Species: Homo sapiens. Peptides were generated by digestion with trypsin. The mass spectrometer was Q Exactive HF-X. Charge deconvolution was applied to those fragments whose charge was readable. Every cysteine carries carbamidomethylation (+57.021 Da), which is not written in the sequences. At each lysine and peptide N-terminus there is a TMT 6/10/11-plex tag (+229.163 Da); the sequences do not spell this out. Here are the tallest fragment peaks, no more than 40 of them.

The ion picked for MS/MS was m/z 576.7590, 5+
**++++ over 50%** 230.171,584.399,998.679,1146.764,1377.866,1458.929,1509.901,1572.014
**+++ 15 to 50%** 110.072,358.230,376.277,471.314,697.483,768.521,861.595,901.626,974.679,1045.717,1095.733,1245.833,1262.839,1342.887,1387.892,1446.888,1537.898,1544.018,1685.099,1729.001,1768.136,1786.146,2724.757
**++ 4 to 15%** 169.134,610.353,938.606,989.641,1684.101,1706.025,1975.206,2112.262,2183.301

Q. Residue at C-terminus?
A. The residue is lysine (K).

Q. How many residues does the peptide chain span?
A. It has 17 residues.

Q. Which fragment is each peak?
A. 376.277 [y_1 +K], 861.595 [y_3 +QK], 974.679 [y_4 +L], 1045.717 [y_5 +A], 1146.764 [y_6 +T], 1245.833 [y_7 +V], 1342.887 [y_8 +P], 1975.206 [y_11 +KDC], 2112.262 [y_12 +H], 2183.301 [y_13 +A], 358.230 [b_1 +Q], 471.314 [b_2 +L], 584.399 [b_3 +L], 697.483 [b_4 +L], 768.521 [b_5 +A], 1262.839 [b_7 +HK], 1377.866 [b_8 +D], 1537.898 [b_9 +C], 1509.901 [a_9], 610.353 [internal HKD], 110.072 [imm. H], 230.171 [cleaved tag]

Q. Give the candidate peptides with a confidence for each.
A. QLLLAHKDCPVTALQKK (firm, 99%)

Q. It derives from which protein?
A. Cyclic AMP-dependent transcription factor ATF-7 (ATF7, P17544), residues 390 to 406.

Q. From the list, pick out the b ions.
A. b1, b2, b3, b4, b5, b7, b8 and b9.